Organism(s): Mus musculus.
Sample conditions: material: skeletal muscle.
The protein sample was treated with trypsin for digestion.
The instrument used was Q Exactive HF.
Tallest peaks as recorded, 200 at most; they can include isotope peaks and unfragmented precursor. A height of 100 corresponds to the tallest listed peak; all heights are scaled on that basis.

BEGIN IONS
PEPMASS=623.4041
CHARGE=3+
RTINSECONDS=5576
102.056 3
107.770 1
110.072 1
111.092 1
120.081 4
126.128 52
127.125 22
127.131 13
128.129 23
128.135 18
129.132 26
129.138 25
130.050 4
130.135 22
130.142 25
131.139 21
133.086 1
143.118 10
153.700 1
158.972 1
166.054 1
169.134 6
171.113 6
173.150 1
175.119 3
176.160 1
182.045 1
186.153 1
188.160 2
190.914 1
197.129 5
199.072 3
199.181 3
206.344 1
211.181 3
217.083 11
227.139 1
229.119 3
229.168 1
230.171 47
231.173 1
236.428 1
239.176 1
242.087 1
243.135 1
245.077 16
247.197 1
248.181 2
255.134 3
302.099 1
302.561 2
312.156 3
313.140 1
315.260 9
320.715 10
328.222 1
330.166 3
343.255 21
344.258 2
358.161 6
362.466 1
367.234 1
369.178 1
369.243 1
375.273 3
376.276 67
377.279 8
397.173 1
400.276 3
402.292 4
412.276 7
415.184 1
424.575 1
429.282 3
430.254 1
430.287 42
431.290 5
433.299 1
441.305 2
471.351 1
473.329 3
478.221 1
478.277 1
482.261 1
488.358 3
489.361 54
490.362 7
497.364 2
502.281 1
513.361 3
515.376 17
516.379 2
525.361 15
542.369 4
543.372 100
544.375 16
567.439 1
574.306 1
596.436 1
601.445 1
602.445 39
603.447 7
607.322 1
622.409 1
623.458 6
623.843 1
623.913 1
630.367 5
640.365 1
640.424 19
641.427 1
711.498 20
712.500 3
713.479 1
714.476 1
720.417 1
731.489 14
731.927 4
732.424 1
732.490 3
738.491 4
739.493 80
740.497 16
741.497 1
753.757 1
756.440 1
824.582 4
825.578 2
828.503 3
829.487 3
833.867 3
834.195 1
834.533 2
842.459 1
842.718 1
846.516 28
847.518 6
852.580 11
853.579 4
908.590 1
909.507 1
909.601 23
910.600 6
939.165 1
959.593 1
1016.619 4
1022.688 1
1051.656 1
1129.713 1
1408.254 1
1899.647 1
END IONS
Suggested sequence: (tmt)-ISLPVIGLDELLK(tmt)
How sure: 99%
Mods: a TMT 6/10/11-plex tag on the N-terminus and a TMT 6/10/11-plex tag on K13 | Molecular formula: C82[13C]8H156N16[15N]2O23 | Monoisotopic mass: 1867.1800 Da | Mass error: +5.6 ppm | Share of listed intensity explained: 87% | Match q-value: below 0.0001 | From protein: Sarcoplasmic/endoplasmic reticulum calcium ATPase 1 (Atp2a1, Q8R429) | Location: 973-985 | Order not fixed by the main ion series: none
Fragment annotation: y1 = 376.276; y2 = 489.361; y3 = 602.445; y4 = 731.489; y5 = 846.516; y6 = 959.593; y7 = 1016.619; y8 = 1129.713; b1 = 343.255; b2 = 430.287; b3 = 543.372; b4 = 640.424; b5 = 739.493; b6 = 852.580; b7 = 909.601; b8 = 1022.688; y2-H2O = 471.351; y4-H2O = 713.479; y5-H2O = 828.503; y5-NH3 = 829.487; b2-H2O = 412.276; b3-H2O = 525.361; a1 = 315.260; a2 = 402.292; a3 = 515.376; a5 = 711.498; a6 = 824.582; internal IG-CO = 143.118; internal PV-CO = 169.134; internal IG = 171.113; internal PV = 197.129; internal DE-CO = 217.083; internal LD = 229.119; internal EL = 243.135; internal DE = 245.077; internal LDE = 358.161; internal PVIG = 367.234; internal GLDE = 415.184; immonium E = 102.056; whole tag = 230.171; reporter = 126.128; reporter = 127.125; reporter = 127.131; reporter = 128.129; reporter = 128.135; reporter = 129.132; reporter = 129.138; reporter = 130.135; reporter = 130.142; reporter = 131.139; whole tag isotope = 231.173; b1 isotope = 344.258; y1 isotope = 377.279; b2 isotope = 431.290; y2 isotope = 490.362; a3 isotope = 516.379; b3 isotope = 544.375; y3 isotope = 603.447; b4 isotope = 641.427; a5 isotope = 712.500; y4 isotope = 732.490; b5 isotope = 740.497; b5 2nd isotope = 741.497; a6 isotope = 825.578; y5 isotope = 847.518; b6 isotope = 853.579; b7 isotope = 910.600